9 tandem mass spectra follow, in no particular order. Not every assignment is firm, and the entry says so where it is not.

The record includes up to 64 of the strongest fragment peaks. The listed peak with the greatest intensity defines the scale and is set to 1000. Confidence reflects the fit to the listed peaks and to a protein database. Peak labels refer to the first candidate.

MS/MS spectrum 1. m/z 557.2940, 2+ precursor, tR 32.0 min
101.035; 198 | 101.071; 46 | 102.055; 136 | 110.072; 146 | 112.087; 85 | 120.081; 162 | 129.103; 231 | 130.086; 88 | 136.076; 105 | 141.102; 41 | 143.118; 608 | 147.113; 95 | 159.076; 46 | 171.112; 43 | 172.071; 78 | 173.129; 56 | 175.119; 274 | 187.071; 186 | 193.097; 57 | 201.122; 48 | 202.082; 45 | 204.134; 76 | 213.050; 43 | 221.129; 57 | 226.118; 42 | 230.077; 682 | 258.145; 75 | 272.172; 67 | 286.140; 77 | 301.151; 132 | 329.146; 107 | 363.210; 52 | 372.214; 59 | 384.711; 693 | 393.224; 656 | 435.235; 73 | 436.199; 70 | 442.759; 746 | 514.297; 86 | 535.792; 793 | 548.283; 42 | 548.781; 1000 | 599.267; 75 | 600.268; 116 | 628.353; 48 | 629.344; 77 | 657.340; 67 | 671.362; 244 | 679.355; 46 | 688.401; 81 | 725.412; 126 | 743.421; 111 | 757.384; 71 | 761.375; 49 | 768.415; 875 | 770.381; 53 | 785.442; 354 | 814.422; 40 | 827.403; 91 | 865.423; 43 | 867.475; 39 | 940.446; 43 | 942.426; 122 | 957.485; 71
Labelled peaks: y(1) +R at 175.119, y(2) +P at 272.172, y(3) +Y at 435.235, y(6) +PPR at 785.442, y(6) 2+ at 393.224, y(7) 2+ +V at 442.759, b(1) +[Carbamyl]-G at 101.035, b(2) +E at 230.077, b(3) +V at 329.146, b(6) +PPR at 679.355, y(5)-NH3 at 671.362, y(6)-NH3 at 768.415, y(6)-NH3 2+ at 384.711, a(2) at 202.082, a(3) at 301.151, precursor-NH3 2+ at 548.781, imm. E at 102.055, imm. R-NH3 at 112.087, imm. Y at 136.076
Interpretation: [Carbamyl]-GEVPPRYPR, probability 0.85

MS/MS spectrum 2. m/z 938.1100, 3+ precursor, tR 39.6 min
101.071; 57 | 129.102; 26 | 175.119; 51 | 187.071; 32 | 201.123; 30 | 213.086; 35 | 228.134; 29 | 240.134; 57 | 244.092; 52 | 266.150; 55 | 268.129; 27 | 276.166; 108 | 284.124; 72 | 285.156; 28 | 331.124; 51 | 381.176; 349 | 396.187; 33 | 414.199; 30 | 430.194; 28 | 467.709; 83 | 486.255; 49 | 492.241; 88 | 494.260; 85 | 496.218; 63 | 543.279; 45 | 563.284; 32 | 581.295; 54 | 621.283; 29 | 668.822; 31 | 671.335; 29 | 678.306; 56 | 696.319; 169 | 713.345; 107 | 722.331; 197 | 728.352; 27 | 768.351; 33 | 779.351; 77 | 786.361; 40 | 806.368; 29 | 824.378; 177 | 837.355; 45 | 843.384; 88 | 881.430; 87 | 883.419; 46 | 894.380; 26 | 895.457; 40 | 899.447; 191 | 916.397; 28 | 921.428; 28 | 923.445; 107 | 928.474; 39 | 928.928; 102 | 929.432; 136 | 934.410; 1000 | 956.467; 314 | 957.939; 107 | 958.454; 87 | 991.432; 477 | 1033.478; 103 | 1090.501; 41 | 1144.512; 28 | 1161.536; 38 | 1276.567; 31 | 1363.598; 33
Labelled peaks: y(1) +R at 175.119, y(2) +T at 276.166, y(4) +SE at 492.241, y(5) +E at 621.283, y(6) +T at 722.331, y(7) +D at 837.355, y(8) +P at 934.410, y(8) 2+ at 467.709, y(9) +V at 1033.478, y(10) +Q at 1161.536, y(11) +D at 1276.567, y(12) +S at 1363.598, b(2) +EG at 187.071, b(4) +VQ at 414.199, b(6) +KE at 671.335, b(7) +D at 786.361, b(8) +I at 899.447, b(12) 2+ at 668.822, y(8)-H2O at 916.397, y(10)-NH3 at 1144.512, b(3)-H2O at 268.129, b(4)-H2O at 396.187, b(7)-H2O at 768.351, b(8)-H2O at 881.430, LS internal at 201.123, PD internal at 213.086, VQ internal at 228.134, AD[Carbamidomethyl] internal at 244.092, PPA internal at 266.150, GVQ internal at 285.156, SDQ internal at 331.124, SDQV internal at 430.194, KEDI internal at 486.255, imm. Q at 101.071
Interpretation: EGVQKEDIPPAD[Carbamidomethyl]LSDQVPDTESETR, probability 0.65

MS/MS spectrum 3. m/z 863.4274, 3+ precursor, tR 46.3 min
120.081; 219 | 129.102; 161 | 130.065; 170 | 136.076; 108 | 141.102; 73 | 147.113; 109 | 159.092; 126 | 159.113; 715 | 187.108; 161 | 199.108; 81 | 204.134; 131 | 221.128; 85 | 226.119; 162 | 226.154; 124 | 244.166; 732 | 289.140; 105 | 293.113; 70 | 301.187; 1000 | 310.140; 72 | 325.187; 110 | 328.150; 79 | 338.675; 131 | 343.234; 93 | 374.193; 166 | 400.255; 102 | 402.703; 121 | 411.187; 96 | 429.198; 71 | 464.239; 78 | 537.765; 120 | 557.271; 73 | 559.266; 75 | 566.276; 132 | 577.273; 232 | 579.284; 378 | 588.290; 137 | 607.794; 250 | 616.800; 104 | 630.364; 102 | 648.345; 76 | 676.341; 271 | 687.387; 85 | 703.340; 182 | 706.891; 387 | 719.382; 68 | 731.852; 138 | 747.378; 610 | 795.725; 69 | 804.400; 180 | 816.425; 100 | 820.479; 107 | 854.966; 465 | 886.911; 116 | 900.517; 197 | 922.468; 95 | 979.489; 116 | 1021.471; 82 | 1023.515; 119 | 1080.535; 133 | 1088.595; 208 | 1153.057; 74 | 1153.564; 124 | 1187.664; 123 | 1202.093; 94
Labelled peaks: -
Interpretation: unassigned

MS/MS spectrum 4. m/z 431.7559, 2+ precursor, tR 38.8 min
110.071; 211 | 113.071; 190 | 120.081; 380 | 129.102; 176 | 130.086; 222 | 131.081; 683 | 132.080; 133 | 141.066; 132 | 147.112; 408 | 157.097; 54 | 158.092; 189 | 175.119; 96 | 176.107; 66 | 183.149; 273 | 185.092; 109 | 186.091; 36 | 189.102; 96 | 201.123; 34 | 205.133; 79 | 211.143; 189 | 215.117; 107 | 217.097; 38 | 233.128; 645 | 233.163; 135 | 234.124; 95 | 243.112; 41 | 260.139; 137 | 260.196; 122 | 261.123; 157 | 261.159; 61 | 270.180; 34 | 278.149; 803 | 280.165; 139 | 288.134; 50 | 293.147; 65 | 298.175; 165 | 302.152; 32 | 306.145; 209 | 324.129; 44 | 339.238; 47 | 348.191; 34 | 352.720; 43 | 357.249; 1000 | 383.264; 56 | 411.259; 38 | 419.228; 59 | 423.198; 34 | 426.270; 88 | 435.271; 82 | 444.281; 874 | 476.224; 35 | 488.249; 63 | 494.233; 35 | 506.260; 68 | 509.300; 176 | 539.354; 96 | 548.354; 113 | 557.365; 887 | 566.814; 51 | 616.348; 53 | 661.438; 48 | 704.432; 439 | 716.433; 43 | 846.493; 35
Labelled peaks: y(1) +K at 147.112, y(2) +I at 260.196, y(3) +P at 357.249, y(4) +S at 444.281, y(5) +I at 557.365, y(6) +F at 704.432, y(6) 2+ at 352.720, b(2) +[Carbamidomethyl]-TF at 306.145, b(3) +I at 419.228, b(4) +S at 506.260, y(1)-H2O at 129.102, y(1)-NH3 at 130.086, y(3)-H2O at 339.238, y(4)-H2O at 426.270, y(5)-H2O at 539.354, y(5)-H2O 2+ at 270.180, b(2)-H2O at 288.134, b(4)-H2O at 488.249, a(1) at 131.081, a(2) at 278.149, SP-CO internal at 157.097, PI-CO internal at 183.149, SP internal at 185.092, IS internal at 201.123, PI internal at 211.143, FI-CO internal at 233.163, FI internal at 261.159, ISP-H2O internal at 280.165, ISP internal at 298.175, FIS internal at 348.191, ISPI internal at 411.259, imm. F at 120.081
Interpretation: [Carbamidomethyl]-TFISPIK, probability 0.85

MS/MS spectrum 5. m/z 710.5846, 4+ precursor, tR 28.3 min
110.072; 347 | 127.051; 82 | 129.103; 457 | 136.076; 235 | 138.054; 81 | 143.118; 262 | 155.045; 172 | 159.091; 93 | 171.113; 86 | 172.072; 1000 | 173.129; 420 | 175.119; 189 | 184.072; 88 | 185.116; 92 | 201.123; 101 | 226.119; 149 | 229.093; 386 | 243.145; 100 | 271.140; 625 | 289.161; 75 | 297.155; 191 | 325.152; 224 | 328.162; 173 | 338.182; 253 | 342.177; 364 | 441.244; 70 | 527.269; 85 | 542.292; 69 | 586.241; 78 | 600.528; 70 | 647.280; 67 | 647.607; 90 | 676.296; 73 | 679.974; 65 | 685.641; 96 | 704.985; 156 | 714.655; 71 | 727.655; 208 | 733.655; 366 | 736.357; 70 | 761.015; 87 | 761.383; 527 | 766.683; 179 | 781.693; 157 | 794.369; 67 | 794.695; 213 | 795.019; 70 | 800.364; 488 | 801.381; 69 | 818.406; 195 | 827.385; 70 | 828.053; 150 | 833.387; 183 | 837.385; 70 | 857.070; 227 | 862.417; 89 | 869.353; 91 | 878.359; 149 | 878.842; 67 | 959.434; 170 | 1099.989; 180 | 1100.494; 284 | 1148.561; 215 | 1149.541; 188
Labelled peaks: y(1) +R at 175.119, y(2) +N at 289.161, y(4) +TH at 527.269, y(6) +PH at 761.383, y(7) +T at 862.417, y(10) +SAQ at 1148.561, y(15) 2+ at 959.434, y(16) 3+ +H at 685.641, y(18) 2+ +SG at 1099.989, y(18) 3+ at 733.655, y(19) 3+ +V at 766.683, y(20) 3+ +T at 800.364, y(21) 3+ +V at 833.387, y(22) 3+ +A at 857.070, b(2) +GN at 172.072, b(3) +V at 271.140, b(4) +A at 342.177, b(5) +V at 441.244, b(6) +T at 542.292, b(2)-NH3 at 155.045, b(4)-NH3 at 325.152, b(15)-H2O 2+ at 837.385, a(3) at 243.145, VA-CO internal at 143.118, VA internal at 171.113, VT-CO internal at 173.129, VT internal at 201.123, imm. H at 110.072, imm. W at 159.091, y(18) 2+ iso1 at 1100.494
Interpretation: GNVAVTVSGHTC[Carbamidomethyl]QH[Carbamidomethyl]WSAQTPHTHNR, probability 0.45; alternatively GNVAVTVSGH[Carbamidomethyl]TC[Carbamidomethyl]QHWSAQTPHTHNR, probability 0.20
These differ only in where the modification sits.

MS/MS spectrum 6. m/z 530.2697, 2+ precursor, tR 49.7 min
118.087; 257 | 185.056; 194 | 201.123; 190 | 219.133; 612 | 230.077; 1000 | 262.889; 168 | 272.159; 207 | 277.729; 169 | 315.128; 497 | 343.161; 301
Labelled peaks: y(1) +V at 118.087, y(2) +T at 219.133, b(2) +DN at 230.077, b(3) +L at 343.161, y(2)-H2O at 201.123, y(3)-H2O at 272.159, AQD internal at 315.128
Interpretation: DNLAQDLATV, probability 0.85

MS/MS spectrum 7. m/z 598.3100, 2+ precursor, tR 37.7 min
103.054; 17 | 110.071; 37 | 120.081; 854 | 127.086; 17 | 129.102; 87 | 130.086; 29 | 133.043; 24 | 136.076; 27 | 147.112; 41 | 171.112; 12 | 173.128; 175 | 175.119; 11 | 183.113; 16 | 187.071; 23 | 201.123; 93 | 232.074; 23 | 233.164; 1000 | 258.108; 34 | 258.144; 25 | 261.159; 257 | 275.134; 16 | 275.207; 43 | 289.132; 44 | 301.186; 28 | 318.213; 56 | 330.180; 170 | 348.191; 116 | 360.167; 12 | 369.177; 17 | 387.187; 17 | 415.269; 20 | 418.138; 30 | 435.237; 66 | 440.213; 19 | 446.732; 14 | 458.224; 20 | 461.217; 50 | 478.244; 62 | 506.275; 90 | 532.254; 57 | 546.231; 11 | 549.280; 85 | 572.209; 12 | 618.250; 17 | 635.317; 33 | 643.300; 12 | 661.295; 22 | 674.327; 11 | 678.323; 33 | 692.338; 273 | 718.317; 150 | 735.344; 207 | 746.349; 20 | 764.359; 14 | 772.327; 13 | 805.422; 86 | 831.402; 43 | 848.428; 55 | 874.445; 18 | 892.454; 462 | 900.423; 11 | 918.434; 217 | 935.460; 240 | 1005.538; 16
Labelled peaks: y(1) +K at 147.112, y(2) +K[Carbamyl] at 318.213, y(3) +C[Carbamidomethyl] at 478.244, y(4) +A at 549.280, y(5) +E at 678.323, y(6) +G at 735.344, y(7) +L at 848.428, y(8) +S at 935.460, b(2) +FI at 261.159, b(3) +S at 348.191, y(1)-H2O at 129.102, y(1)-NH3 at 130.086, y(2)-NH3 at 301.186, y(3)-NH3 at 461.217, y(4)-NH3 at 532.254, y(5)-NH3 at 661.295, y(6)-NH3 at 718.317, y(7)-NH3 at 831.402, y(8)-NH3 at 918.434, b(3)-H2O at 330.180, a(2) at 233.164, LG internal at 171.112, IS-CO internal at 173.128, IS-H2O internal at 183.113, GE internal at 187.071, IS internal at 201.123, AC[Carbamidomethyl] internal at 232.074, GEA internal at 258.108, SLG internal at 258.144, SLGE internal at 387.187, GEAC[Carbamidomethyl] internal at 418.138, imm. F at 120.081, imm. C(cam) at 133.043
Interpretation: FISLGEAC[Carbamidomethyl]K[Carbamyl]K, probability 0.90

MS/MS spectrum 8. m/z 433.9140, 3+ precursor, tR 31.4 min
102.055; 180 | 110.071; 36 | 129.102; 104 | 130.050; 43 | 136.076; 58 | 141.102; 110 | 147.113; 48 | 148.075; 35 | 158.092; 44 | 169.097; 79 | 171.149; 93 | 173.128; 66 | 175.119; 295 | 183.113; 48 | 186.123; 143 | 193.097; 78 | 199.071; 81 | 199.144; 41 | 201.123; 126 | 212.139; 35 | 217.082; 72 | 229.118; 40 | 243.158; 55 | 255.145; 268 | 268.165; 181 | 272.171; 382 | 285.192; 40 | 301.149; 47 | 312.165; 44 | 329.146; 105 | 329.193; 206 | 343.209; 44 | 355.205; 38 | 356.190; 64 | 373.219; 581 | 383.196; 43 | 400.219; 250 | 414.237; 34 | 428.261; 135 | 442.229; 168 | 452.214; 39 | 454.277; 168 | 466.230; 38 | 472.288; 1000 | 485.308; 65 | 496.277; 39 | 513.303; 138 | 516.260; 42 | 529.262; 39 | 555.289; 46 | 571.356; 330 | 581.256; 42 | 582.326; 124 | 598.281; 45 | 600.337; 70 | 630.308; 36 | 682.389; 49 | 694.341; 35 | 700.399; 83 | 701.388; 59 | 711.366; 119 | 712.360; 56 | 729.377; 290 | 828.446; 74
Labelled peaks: y(1) +R at 175.119, y(2) +P at 272.171, y(3) +T at 373.219, y(4) +V at 472.288, y(5) +V at 571.356, y(6) +E at 700.399, b(2) +[Carbamidomethyl]-VK at 285.192, b(3) +D at 400.219, b(4) +I at 513.303, b(5) +S at 600.337, b(6) +E at 729.377, b(7) +V at 828.446, y(1)-NH3 at 158.092, y(2)-NH3 at 255.145, y(3)-H2O at 355.205, y(3)-NH3 at 356.190, y(4)-H2O at 454.277, y(6)-H2O at 682.389, b(2)-NH3 at 268.165, b(3)-NH3 at 383.196, b(4)-NH3 at 496.277, b(5)-H2O at 582.326, b(6)-H2O at 711.366, a(1) at 129.102, a(4) at 485.308, VV-CO internal at 171.149, IS-CO internal at 173.128, IS-H2O internal at 183.113, SE-H2O internal at 199.071, VV internal at 199.144, IS internal at 201.123, SE internal at 217.082, DI internal at 229.118, imm. E at 102.055
Interpretation: [Carbamidomethyl]-VKDISEVVTPR, probability 0.75

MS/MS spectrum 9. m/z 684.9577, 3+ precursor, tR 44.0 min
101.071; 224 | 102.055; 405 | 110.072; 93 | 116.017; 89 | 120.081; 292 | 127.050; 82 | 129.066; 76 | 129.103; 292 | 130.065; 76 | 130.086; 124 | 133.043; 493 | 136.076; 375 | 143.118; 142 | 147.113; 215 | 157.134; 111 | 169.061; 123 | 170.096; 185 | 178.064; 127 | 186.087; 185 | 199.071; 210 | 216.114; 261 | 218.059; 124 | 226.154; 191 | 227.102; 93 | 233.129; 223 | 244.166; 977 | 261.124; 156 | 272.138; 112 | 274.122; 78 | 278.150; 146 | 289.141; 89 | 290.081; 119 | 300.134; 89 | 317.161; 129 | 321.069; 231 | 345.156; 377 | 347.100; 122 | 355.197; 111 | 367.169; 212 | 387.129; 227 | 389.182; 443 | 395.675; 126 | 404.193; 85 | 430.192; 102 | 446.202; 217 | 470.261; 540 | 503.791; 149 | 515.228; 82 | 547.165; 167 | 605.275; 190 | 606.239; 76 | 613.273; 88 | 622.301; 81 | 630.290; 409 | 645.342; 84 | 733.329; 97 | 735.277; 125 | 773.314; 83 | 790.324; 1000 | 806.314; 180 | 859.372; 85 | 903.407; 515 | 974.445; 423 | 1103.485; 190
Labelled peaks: y(1) +K at 147.113, y(2) +P at 244.166, y(4) +PE at 470.261, y(5) +C[Carbamidomethyl] at 630.290, y(6) +C[Carbamidomethyl] at 790.324, y(7) +L at 903.407, y(8) +A at 974.445, y(9) +E at 1103.485, b(2) +[Carbamidomethyl]-WT at 345.156, b(4) +PY at 605.275, b(5) +Q at 733.329, y(1)-H2O at 129.103, y(1)-NH3 at 130.086, y(2)-H2O at 226.154, y(3)-H2O at 355.197, a(1) at 216.114, a(2) at 317.161, QG internal at 186.087, GC[Carbamidomethyl] internal at 218.059, PE internal at 227.102, PY-CO internal at 233.129, PY internal at 261.124, LC[Carbamidomethyl] internal at 274.122, C[Carbamidomethyl]E internal at 290.081, C[Carbamidomethyl]C[Carbamidomethyl] internal at 321.069, GC[Carbamidomethyl]E internal at 347.100, PYQ internal at 389.182, PYQG internal at 446.202, C[Carbamidomethyl]C[Carbamidomethyl]PE internal at 547.165, PYQGC[Carbamidomethyl] internal at 606.239, PYQGC[Carbamidomethyl]E internal at 735.277, imm. Q at 101.071, imm. E at 102.055, imm. C(cam) at 133.043, imm. Y at 136.076
Interpretation: [Carbamidomethyl]-WTPYQGC[Carbamidomethyl]EALC[Carbamidomethyl]C[Carbamidomethyl]PEPK, probability 0.70

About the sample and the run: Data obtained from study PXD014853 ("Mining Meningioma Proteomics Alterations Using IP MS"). The specimen is from Homo sapiens. Interaction partners of Annexin A2 (ANXA2) were sought in meningioma brain tumor tissue by immunoprecipitation with an ANXA2-specific antibody followed by LC-MS/MS. This belongs to a larger proteomics study of meningioma grades versus non-tumor controls. Tumor tissue lysate precleared on Protein G beads, immunoprecipitated with antibody-conjugated beads against ANXA2, complex separated by SDS-PAGE, trypsin digested; LC-MS/MS on Q Exactive Orbitrap, analyzed in Proteome Discoverer. Sample conditions: material: brain tumor tissue lysate; treatment: immunoprecipitation with anti-ANXA2 antibody; extract: ANXA2 immunoprecipitate, SDS-PAGE separated. The proteins had been digested by trypsin. Fragmentation was carried out by HCD, with Q Exactive as the instrument.